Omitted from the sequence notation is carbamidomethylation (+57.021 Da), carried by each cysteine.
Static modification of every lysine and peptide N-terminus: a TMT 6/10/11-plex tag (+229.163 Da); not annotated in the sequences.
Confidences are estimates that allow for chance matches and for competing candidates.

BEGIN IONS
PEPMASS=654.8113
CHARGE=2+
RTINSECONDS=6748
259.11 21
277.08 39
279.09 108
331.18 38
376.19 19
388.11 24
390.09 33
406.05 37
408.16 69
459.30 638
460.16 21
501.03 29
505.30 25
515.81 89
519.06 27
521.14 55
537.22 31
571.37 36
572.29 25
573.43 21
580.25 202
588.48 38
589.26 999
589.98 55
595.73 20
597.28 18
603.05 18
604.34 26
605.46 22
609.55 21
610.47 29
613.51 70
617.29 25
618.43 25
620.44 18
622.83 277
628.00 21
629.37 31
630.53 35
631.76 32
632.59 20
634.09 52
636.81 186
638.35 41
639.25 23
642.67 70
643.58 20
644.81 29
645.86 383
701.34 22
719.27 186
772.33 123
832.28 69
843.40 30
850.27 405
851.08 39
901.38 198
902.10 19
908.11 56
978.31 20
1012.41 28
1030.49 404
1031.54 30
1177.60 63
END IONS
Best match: TQPTDEEM(ox)L
Reliability: 99%
Molecular formula: C51[13C]4H90N11[15N]O22S | Mass error: -2.9 ppm | Intensity explained: 46% | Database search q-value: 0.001 | Protein match: Acyl-CoA-binding protein (Dbi, P11030) | Observed mass: 1307.608 Da | Residues whose order the peaks leave open: P3-D5
Assignments:
m/z 279.09: y2
m/z 408.16: y3
m/z 537.22: y4
m/z 850.27: y7
m/z 978.31: y8
m/z 331.18: b1
m/z 459.30: b2
m/z 772.33: b5
m/z 901.38: b6
m/z 1030.49: b7
m/z 1177.60: b8
m/z 390.09: y3-H2O
m/z 832.28: y7-H2O
m/z 1012.41: b7-H2O
m/z 629.37: a4
m/z 645.86: prec-H2O(2+)
m/z 460.16: b2 M+1
m/z 851.08: y7 M+1
m/z 1031.54: b7 M+1

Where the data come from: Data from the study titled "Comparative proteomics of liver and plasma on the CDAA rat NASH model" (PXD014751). Taxonomy: Rattus norvegicus. Experimental condition: strain: Han Wistar (RjHan:WI); time: 12 weeks on diet; diet: CDAA and CSAA animals mixed in one TMT plex. The proteins underwent trypsin digestion. Mass spectrometer: Orbitrap Fusion Lumos. Fragmentation method: CID. MS2 resolution: low (0.5 m/z tolerance).